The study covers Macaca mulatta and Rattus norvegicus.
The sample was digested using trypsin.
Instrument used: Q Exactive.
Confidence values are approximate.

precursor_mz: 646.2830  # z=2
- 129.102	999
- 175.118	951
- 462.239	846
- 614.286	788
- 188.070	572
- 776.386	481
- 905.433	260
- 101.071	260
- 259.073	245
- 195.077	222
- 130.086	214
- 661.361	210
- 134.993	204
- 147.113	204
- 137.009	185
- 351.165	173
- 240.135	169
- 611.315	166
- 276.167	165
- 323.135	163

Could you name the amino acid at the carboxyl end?
R (arginine).

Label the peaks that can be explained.
175.12 is y1 +R | 276.17 is y2 +T | 661.36 is y5 +EQK | 776.39 is y6 +D | 905.43 is y7 +E | 259.07 is b2 +(pyro)-QM(ox) | 195.08 is b2-CH4SO | 323.14 is b3-CH4SO | 614.29 is p-CH4SO 2+ | 101.07 is imm. Q

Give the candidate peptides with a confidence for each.
  (pyro)-QM(ox)QEDEQKTR	high, 99%

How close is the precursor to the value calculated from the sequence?
+0.3 ppm, based on a calculated m/z of 646.2828.

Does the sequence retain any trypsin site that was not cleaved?
n = 1; after K8.

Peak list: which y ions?
y1, y2, y5, y6 and y7.